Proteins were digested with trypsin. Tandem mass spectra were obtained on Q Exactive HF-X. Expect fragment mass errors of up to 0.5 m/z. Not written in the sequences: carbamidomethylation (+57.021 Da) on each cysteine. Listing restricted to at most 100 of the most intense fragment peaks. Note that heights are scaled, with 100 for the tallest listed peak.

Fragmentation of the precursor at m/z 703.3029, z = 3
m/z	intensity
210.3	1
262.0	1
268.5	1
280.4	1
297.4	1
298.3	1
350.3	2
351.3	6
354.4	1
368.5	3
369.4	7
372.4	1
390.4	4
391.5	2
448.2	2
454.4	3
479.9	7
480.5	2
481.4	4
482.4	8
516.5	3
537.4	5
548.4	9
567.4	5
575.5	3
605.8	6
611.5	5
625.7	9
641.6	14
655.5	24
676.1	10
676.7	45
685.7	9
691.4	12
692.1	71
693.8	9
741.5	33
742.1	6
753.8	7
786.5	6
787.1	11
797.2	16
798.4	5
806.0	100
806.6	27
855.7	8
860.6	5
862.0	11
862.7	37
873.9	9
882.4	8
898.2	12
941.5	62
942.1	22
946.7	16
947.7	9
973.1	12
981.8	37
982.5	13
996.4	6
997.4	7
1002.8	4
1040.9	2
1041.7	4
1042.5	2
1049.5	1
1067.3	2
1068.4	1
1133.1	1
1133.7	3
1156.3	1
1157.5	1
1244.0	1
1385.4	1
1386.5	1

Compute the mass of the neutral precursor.
The m/z less the proton mass (1.00728), all multiplied by 3, is 2106.887 Da.

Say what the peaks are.
390.4 -> y3; 537.4 -> y4; 692.1 -> y11 2+; 806.6 -> y13 2+; 611.5 -> b6; 797.2 -> b8; 1041.7 -> b10; 693.8 -> b13 2+; 786.5 -> b14 2+; 981.8 -> b17 2+; 798.4 -> b8 isotope; 1042.5 -> b10 isotope

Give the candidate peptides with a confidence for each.
APVIDDDAMIDDNWM(+15.99)KDQ
Estimated probability: 98%

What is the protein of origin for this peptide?
DNA-directed RNA polymerase subunit beta' (rpoC2, B1XHW1, Picosynechococcus sp.), residues 1314 to 1331.

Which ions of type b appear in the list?
b6, b8, b10, b13, b14 and b17.